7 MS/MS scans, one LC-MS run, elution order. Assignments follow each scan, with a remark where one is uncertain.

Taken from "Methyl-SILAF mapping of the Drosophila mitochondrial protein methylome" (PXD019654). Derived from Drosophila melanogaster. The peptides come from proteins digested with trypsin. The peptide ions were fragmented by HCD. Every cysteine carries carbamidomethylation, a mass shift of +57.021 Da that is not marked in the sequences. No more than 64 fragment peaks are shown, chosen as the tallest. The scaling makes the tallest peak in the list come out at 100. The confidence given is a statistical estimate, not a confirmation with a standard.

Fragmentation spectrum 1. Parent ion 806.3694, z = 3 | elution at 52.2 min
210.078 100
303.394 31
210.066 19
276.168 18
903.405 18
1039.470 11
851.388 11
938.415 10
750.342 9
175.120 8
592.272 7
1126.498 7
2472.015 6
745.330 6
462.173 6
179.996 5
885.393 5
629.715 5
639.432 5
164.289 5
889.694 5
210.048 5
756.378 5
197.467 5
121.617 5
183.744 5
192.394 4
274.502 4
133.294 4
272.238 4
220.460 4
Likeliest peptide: QREEAMGTPSTTSTSTSASGGDTR picked at isotope +2 (prob. 0.90)
Chemical formula: C92H155N31O43S | Theoretical neutral mass: 2414.0616 Da | Species: Drosophila melanogaster | Observed mass: 2416.086 Da (M+2 peak)
Interpreted peaks:
y1: 175.12
y2: 276.17
y6: 592.27
y8: 750.34
y9: 851.39
y10: 938.42
y11: 1039.47
y12: 1126.50
b6: 745.33
b8: 903.41
b8-H2O: 885.39

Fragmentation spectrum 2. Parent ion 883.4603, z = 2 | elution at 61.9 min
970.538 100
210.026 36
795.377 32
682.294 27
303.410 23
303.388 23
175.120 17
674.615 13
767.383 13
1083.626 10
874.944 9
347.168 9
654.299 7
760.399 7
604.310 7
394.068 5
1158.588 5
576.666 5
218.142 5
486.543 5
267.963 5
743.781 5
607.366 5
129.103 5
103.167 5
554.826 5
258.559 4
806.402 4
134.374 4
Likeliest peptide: NASTGNHIPIGVKEGDR picked at isotope +1 (prob. 0.90)
Chemical formula: C73H121N25O26 | Theoretical neutral mass: 1763.8915 Da | Species: Drosophila melanogaster | Observed mass: 1764.906 Da (M+1 peak)
Interpreted peaks:
y1: 175.12
y3: 347.17
y5: 604.31
y7: 760.40
y9: 970.54
y10: 1083.63
b7: 682.29
b8: 795.38
a7: 654.30
a8: 767.38

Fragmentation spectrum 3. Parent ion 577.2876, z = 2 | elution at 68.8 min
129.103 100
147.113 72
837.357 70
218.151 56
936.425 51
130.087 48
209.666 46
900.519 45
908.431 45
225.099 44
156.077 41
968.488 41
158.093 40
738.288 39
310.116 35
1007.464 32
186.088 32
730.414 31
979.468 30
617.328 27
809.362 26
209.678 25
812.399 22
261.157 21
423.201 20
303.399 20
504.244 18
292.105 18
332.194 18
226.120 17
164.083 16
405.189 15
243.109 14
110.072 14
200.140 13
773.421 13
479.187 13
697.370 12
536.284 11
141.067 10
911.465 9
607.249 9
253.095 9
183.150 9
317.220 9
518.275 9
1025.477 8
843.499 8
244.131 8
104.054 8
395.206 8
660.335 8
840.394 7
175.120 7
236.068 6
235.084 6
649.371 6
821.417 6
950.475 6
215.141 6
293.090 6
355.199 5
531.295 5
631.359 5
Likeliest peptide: NAGVDGAMVVAK plus a sodium ion in place of a proton (+21.982 Da), site not determined (prob. 0.90)
Observed mass: 1152.561 Da
Interpreted peaks:
y1: 147.11
y2: 218.15
y3: 317.22
y8: 812.40
y9: 911.47
y10: 968.49
b2: 186.09
b3: 243.11
b5: 479.19
b7: 607.25
b8: 738.29
b9: 837.36
b10: 936.43
b11: 1007.46
y1-H2O: 129.10
y1-NH3: 130.09
y2-H2O: 200.14
y10-H2O: 950.48
b3-H2O: 225.10
a2: 158.09
a9: 809.36
a10: 908.43
a11: 979.47
Imm-M: 104.05

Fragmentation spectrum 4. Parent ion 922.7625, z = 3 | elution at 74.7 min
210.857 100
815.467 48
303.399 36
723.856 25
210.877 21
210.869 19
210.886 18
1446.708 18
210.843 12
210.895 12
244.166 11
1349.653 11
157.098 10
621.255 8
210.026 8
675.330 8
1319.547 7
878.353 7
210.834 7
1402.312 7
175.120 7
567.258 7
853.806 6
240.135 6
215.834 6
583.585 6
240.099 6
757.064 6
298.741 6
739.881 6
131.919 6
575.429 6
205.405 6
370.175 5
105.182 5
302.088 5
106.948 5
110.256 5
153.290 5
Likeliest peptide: SPGGAAGSGASSTSGADPPGGGSDKFLSCPK picked at isotope +2 (prob. 0.60) or another sequence or form (prob. 0.40)
Observed mass: 2765.266 Da (M+2 peak)
Interpreted peaks:
y2: 244.17
y13: 1349.65
y13++: 675.33
y14: 1446.71
y14++: 723.86
b5: 370.18
b8-H2O: 567.26
a2: 157.10

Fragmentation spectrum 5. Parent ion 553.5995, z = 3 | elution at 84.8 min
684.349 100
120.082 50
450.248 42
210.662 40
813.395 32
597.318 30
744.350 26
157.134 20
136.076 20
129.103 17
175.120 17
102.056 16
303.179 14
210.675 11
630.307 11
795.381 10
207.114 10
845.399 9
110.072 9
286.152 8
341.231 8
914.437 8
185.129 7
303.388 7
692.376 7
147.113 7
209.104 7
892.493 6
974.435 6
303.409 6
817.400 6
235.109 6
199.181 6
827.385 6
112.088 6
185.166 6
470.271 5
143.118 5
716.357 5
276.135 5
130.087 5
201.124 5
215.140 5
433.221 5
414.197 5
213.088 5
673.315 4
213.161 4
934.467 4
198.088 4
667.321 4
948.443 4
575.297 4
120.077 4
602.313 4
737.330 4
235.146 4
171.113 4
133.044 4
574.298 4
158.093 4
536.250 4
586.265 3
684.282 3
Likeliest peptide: ALRECNTESFFQR picked at isotope +1 (prob. 0.99)
Chemical formula: C70H108N22O23S | Theoretical neutral mass: 1656.7678 Da | Species: Drosophila melanogaster | Observed mass: 1657.777 Da (M+1 peak)
Interpreted peaks:
y1: 175.12
y2: 303.18
y3: 450.25
y4: 597.32
y5: 684.35
y6: 813.40
y7: 914.44
y11++: 737.33
b2: 185.13
b3: 341.23
b4: 470.27
b5: 630.31
b6: 744.35
b7: 845.40
b8: 974.44
y1-NH3: 158.09
y2-NH3: 286.15
y3-NH3: 433.22
y5-NH3: 667.32
y6-H2O: 795.38
b7-H2O: 827.39
b7-H2O++: 414.20
a2: 157.13
a5: 602.31
a6: 716.36
a7: 817.40
int SF-CO: 207.11
int SF: 235.11
int FQ: 276.14
Imm-E: 102.06
Imm-R-NH3: 112.09
Imm-F: 120.08
Imm-C(cam): 133.04

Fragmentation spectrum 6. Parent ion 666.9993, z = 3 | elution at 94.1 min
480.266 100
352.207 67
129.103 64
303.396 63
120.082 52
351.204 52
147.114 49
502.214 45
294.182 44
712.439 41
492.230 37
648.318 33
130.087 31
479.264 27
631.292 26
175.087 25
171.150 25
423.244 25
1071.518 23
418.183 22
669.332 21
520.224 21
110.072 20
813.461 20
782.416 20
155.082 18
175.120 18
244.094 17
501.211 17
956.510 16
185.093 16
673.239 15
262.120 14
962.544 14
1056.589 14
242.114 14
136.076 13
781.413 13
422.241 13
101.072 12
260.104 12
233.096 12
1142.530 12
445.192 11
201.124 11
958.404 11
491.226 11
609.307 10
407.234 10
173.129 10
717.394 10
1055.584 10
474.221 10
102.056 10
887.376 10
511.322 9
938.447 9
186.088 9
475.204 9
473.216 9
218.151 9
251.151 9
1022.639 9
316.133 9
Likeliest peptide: VVPGFGTAGAALANHCDVDK (prob. 0.60) or another sequence or form (prob. 0.40)
Observed mass: 1997.976 Da
Interpreted peaks:
y1: 147.11
y7: 887.38
y8: 958.40
y10: 1142.53
y1-H2O: 129.10
y1-NH3: 130.09
a2: 171.15
Imm-H: 110.07
Imm-F: 120.08

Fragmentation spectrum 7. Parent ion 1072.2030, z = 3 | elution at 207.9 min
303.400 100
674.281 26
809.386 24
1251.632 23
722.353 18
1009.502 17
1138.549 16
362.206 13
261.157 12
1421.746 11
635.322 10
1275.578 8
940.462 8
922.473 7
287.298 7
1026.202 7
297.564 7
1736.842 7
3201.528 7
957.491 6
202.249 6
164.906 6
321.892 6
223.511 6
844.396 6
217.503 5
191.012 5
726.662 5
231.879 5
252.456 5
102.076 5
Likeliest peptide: QREGLEMIASENFTSVAVLESLSSCLTNK picked at isotope +1 (prob. 0.85) or another sequence or form (prob. 0.15)
Chemical formula: C135H225N37O49S2 | Theoretical neutral mass: 3212.5693 Da | Species: Drosophila melanogaster | Observed mass: 3213.587 Da (M+1 peak)
Interpreted peaks:
y2: 261.16
y3: 362.21
y5: 635.32
y6: 722.35
y7: 809.39
y8: 922.47
y9: 1009.50
y10: 1138.55
y11: 1251.63
y13: 1421.75
b7: 844.40
b8: 957.49
b8-NH3: 940.46